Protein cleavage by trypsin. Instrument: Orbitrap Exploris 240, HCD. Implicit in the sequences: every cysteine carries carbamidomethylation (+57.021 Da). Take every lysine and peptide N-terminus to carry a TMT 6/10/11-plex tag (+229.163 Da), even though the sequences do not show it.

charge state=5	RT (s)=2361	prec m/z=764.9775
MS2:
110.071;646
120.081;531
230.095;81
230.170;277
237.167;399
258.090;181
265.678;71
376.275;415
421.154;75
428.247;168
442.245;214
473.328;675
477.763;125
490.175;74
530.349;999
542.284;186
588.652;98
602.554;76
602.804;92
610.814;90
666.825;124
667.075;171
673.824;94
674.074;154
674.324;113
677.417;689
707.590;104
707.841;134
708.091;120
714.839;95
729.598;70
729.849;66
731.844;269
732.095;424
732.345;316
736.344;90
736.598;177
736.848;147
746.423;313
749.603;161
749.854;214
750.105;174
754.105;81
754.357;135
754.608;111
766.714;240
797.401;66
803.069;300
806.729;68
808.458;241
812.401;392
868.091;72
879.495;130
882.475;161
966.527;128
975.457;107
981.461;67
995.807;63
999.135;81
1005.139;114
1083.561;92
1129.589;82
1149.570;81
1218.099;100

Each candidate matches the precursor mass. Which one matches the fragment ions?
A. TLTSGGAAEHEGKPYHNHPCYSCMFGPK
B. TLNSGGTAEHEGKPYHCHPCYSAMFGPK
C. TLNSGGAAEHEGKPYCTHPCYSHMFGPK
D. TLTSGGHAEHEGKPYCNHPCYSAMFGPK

TLTSGGHAEHEGKPYCNHPCYSAMFGPK, listed as D.

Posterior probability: 99%
Peak labels: 376.28 is y1, 473.33 is y2, 237.17 is y2^2+, 530.35 is y3, 265.68 is y3^2+, 677.42 is y4, 808.46 is y5, 879.50 is y6, 966.53 is y7, 1129.59 is y8, 746.42 is b6, 442.25 is b7^2+, 477.76 is b8^2+, 1083.56 is b9, 542.28 is b9^2+, 610.81 is b10^2+, 882.48 is b13^2+, 588.65 is b13^3+, 1149.57 is b17^2+, 766.71 is b17^3+, 1218.10 is b18^2+, 812.40 is b18^3+, 981.46 is b22^3+, 1005.14 is b23^3+, 230.10 is int. PC-CO, 258.09 is int. PC, 421.15 is int. PYC, 110.07 is imm H, 120.08 is imm F, 230.17 is whole tag